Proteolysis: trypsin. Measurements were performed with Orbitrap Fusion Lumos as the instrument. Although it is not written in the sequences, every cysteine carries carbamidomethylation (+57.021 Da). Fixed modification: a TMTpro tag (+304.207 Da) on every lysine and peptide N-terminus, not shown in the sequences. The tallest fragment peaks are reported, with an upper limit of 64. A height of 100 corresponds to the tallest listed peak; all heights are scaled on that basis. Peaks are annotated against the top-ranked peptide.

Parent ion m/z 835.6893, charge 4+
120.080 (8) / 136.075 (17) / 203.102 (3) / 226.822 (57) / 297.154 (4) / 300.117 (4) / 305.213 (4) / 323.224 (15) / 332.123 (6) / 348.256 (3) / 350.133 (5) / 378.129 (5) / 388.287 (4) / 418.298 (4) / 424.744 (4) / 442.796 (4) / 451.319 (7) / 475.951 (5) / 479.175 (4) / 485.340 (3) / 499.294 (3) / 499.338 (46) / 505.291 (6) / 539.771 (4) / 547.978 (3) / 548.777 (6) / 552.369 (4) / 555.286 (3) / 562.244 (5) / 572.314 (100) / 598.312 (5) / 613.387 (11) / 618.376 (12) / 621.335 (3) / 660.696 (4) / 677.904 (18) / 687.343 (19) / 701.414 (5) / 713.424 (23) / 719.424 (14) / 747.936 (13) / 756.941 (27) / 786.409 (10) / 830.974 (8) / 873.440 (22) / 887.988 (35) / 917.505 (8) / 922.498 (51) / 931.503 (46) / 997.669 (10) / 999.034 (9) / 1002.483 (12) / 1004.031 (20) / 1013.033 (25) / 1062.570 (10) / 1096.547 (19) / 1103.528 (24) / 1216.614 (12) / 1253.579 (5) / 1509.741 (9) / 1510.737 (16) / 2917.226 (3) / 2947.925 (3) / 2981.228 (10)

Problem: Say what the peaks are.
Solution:
- 572.31: y5+
- 687.34: y6+ +D
- 786.41: y7+ +V
- 873.44: y8+ +S
- 1002.48: y9+ +E
- 1103.53: y10+ +T
- 1216.61: y11+ +I
- 442.80: b2++ +FK
- 997.67: b3+ +I
- 499.34: b3++
- 613.39: b5++ +PM
- 677.90: b6++ +E
- 713.42: b7++ +A
- 756.94: b8++ +S
- 887.99: b10++ +FD
- 931.50: b11++ +S
- 1013.03: b12++ +Y
- 1062.57: b13++ +V
- 555.29: y5-NH3+
- 747.94: b8-H2O++
- 922.50: b11-H2O++
- 1004.03: b12-H2O++
- 297.15: int(PAQ)
- 332.12: int(SFD-H2O)
- 350.13: int(SFD)
- 120.08: F immonium
- 136.08: Y immonium
- 305.21: whole tag

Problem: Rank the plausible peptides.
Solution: FKIPMEASFDSYVITESVDPAQTR
Match probability: 99%

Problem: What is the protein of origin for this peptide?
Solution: Polyketide cyclase (Bd3652, Q6MHA0), residues 110 to 133.

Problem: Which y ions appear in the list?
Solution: y5, y6, y7, y8, y9, y10 and y11.